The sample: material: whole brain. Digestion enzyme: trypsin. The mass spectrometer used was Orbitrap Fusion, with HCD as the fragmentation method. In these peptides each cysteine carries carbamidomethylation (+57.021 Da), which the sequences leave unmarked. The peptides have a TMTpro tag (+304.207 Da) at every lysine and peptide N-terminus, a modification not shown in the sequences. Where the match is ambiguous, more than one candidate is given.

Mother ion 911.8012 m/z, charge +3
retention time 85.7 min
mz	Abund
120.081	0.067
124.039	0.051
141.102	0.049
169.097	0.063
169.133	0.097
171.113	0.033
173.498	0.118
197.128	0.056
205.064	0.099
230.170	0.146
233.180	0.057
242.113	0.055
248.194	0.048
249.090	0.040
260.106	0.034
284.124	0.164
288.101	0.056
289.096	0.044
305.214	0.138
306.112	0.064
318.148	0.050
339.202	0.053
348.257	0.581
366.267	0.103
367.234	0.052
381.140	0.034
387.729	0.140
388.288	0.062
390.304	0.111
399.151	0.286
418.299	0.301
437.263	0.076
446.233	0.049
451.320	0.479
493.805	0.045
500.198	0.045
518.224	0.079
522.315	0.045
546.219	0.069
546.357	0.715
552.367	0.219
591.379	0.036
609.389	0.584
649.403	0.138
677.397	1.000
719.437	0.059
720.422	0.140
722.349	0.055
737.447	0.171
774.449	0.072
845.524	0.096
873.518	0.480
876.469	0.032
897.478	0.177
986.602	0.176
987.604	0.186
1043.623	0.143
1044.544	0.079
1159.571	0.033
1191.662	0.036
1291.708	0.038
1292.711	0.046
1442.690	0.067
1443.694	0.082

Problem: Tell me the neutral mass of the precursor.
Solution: By the relation M = (m/z − 1.00728) × 3, M is 2732.382 Da.

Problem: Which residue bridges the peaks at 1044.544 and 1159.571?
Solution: A residue mass of 115.027, that of aspartate (D), matches the observed gap of 115.027.

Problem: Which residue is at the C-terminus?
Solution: Residue: lysine (K).

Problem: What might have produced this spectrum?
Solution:
1. LQMPVLGM[Oxidation]TPADDFCQGTK: high

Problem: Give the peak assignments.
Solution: b3 (677.397); b2 (546.357); y3 (609.389); b5 (873.518); y1 (451.320); b1 (418.299); internal-PADD (399.151); y2 (552.367); b6+i (987.604); y5 (897.478); b6 (986.602); y4 (737.447); internal-PAD (284.124); b7 (1043.623); y4-17 (720.422); tag ion (305.214); a3 (649.403); a1 (390.304); internal-GM[Oxidation] (205.064); internal-PV-28 (169.133); a5 (845.524); y10+i (1443.694); y6 (1044.544); b4 (774.449); internal-PADDF (546.219); immonium F (120.081); y10 (1442.690); internal-GM[Oxidation]T (306.112); internal-PA (169.097); y4-18 (719.437); internal-GM[Oxidation]T-18 (288.101); internal-PV (197.128); internal-PVLG (367.234); internal-LGM[Oxidation] (318.148); internal-PA-28 (141.102); b9+i (1292.711); internal-CQ (289.096); internal-M[Oxidation]T (249.090); b9 (1291.708); y3-18 (591.379); internal-QM (260.106); internal-LG (171.113); y7 (1159.571)

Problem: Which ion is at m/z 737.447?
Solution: m/z 737.447 = y4; the last 4 residues (QGTK), charge 1+.

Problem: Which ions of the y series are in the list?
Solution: y1, y2, y3, y4, y5, y6, y7 and y10.